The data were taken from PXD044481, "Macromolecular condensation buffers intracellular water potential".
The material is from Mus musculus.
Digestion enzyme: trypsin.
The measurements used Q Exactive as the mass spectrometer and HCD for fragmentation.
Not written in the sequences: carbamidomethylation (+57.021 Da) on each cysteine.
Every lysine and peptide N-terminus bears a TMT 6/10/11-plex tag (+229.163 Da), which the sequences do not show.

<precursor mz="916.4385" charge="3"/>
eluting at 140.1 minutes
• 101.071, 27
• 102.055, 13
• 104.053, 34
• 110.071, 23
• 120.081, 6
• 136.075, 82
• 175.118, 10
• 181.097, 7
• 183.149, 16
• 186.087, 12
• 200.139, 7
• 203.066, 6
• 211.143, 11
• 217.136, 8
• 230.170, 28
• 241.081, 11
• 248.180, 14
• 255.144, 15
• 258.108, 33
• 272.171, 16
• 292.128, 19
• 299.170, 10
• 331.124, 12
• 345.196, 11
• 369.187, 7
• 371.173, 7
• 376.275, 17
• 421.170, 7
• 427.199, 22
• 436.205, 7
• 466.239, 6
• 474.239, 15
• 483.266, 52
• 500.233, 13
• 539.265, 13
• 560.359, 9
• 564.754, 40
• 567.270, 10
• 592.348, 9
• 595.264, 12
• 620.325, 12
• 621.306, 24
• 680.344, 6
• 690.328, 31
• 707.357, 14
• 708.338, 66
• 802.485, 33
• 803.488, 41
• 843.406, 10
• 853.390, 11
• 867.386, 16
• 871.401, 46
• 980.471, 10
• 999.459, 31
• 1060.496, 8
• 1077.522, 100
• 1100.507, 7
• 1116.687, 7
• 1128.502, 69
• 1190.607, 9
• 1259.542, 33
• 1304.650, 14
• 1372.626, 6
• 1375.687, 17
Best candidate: DEFSYQEMIANLPLCSHPNPR
P(correct): 0.99
PTMs: only the fixed ones; Calculated mass: 2746.3046 Da; Mass error: -4.0 ppm; Bonds covered: 19 of 20; Protein: Spermidine synthase (Srm, Q64674); Protein positions: 75-95; Species: Mus musculus; Measured neutral mass: 2746.294 Da
Labelled peaks: Q immonium 101.071, E immonium 102.055, M immonium 104.053, H immonium 110.071, F immonium 120.081, Y immonium 136.075, y1 175.118, int(LP-28) 183.149, int(AN) 186.087, int(LP) 211.143, intact tag 230.170, y2-17 255.144, int(QE) 258.108, y2 272.171, int(YQ) 292.128, int(IAN) 299.170, b1 345.196, y3-17 369.187, int(PLC) 371.173, int(YQE) 421.170, y4-17 466.239, b2 474.239, y4 483.266, y9^2+ 539.265, int(PLCSH) 595.264, y5 620.325, b3 621.306, a4 680.344, b4-18 690.328, y6 707.357, b4 708.338, a5 843.406, b5-18 853.390, y7 867.386, b5 871.401, y8 980.471, b6 999.459, y9-17 1060.496, y9 1077.522, a7 1100.507, b7 1128.502, y10 1190.607, b8 1259.542, y11 1304.650, b9 1372.626, y12 1375.687